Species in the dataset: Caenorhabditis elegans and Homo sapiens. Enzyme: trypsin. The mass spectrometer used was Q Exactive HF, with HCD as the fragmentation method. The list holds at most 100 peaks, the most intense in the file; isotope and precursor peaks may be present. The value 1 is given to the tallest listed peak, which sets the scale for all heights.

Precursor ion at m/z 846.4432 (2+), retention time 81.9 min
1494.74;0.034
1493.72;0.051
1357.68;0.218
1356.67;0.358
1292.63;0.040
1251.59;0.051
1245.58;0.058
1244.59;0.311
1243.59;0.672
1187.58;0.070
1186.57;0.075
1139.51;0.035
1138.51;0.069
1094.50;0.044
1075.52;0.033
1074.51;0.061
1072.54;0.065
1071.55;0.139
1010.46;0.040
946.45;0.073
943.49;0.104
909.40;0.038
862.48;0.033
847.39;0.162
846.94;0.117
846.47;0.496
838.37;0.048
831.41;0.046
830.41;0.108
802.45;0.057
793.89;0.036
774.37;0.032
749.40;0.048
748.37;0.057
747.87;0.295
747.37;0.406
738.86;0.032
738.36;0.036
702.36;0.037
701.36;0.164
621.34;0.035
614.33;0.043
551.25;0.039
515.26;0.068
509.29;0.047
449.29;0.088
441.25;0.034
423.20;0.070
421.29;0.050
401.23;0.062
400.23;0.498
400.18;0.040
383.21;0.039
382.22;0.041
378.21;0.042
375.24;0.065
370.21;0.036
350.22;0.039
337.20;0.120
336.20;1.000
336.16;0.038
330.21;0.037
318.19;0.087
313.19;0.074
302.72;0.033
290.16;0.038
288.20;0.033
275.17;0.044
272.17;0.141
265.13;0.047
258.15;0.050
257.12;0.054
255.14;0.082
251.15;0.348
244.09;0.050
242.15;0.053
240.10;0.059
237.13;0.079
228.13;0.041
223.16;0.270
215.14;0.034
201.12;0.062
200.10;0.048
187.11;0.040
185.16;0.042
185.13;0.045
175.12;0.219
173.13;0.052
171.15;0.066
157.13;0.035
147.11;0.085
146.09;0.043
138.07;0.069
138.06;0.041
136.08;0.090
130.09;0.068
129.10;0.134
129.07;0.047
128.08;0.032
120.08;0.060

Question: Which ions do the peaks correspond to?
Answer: 175.12 is y1, 272.17 is y2, 400.23 is y3, 515.26 is y4, 614.33 is y5, 701.36 is y6, 830.41 is y7, 943.49 is y8, 1071.55 is y9, 1186.57 is y10, 1243.59 is y11, 1356.67 is y12, 1493.72 is y13, 747.37 is y13^2+, 336.20 is b3, 449.29 is b4, 621.34 is b6, 749.40 is b7, 862.48 is b8, 1292.63 is b12, 255.14 is y2-NH3, 382.22 is y3-H2O, 383.21 is y3-NH3, 738.36 is y13-H2O^2+, 318.19 is b3-H2O, 171.15 is a2, 421.29 is a4, 187.11 is SV internal, 223.16 is HL-CO internal, 237.13 is VH internal, 242.15 is QL internal, 244.09 is DQ internal, 251.15 is HL internal, 350.22 is VHL internal, 423.20 is HLGD internal, 337.20 is b3 isotope, 401.23 is y3 isotope, 702.36 is y6 isotope, 747.87 is y13^2+ isotope, 748.37 is y13^2+ 2nd isotope, 831.41 is y7 isotope, 1244.59 is y11 isotope, 1357.68 is y12 isotope

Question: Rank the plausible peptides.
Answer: VVHLGDQLESVDQPR (prob. 99%)

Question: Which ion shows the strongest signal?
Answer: For m/z 336.20, the assignment is b3: the first 3 residues (VVH), charge 1+.

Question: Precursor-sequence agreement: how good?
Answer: A theoretical m/z of 846.4392 puts the error at +4.7 ppm.

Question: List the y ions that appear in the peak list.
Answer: y1, y2, y3, y4, y5, y6, y7, y8, y9, y10, y11, y12 and y13.